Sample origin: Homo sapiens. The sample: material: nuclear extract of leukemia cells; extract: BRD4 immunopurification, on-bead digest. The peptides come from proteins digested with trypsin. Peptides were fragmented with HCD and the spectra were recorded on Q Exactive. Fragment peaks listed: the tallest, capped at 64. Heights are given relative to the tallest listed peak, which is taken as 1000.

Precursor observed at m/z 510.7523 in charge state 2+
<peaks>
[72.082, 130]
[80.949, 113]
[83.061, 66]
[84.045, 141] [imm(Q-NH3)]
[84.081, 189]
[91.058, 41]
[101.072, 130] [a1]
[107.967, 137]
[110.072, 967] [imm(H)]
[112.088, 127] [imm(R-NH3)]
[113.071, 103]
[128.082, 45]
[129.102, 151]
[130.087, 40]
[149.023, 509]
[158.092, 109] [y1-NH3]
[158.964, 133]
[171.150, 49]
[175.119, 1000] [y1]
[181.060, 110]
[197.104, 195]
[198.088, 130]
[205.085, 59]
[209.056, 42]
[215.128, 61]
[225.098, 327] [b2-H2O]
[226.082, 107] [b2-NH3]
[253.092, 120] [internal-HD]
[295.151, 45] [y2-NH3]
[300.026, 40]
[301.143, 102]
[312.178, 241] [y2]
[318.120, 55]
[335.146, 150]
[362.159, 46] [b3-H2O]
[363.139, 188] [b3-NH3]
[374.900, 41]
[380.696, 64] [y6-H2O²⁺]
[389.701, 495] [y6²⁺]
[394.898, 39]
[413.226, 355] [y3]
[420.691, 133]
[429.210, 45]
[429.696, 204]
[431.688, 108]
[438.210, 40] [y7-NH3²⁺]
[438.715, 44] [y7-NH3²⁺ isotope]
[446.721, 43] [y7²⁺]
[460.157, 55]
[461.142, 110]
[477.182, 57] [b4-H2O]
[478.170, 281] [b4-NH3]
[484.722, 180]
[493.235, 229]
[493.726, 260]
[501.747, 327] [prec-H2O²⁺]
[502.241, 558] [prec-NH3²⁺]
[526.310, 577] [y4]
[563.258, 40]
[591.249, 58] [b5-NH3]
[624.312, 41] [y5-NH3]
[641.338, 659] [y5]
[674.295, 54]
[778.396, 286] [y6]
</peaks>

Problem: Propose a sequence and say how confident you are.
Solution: QNHDLTHR
ID confidence: high, 99%
Other contenders: none

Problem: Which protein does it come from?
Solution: Ashwin (C2orf49, Q9BVC5), residues 173 to 180.

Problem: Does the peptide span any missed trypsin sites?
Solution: Zero.

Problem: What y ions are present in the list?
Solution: y1, y2, y3, y4, y5, y6 and y7.